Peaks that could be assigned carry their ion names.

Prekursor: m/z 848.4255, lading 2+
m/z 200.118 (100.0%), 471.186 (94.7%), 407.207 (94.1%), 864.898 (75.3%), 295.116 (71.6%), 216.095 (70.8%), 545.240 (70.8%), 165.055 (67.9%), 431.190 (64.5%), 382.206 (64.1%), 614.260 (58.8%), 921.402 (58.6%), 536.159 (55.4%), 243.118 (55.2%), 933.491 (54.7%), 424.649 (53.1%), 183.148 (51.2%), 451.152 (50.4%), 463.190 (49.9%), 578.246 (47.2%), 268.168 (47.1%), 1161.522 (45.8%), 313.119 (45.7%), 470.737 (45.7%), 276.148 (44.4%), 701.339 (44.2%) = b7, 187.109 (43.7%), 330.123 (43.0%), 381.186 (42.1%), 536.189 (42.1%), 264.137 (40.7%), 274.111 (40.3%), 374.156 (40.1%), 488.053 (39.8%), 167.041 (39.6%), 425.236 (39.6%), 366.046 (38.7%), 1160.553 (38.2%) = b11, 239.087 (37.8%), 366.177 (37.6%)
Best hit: RPGGGFEPNFTLFEK
Certainty: tentative

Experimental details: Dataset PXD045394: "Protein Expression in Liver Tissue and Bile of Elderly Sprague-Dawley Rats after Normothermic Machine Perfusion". The specimen is from Rattus norvegicus. Sample details: strain: Sprague-Dawley; material: liver tissue. Enzyme: trypsin. Instrument for these spectra: impact II.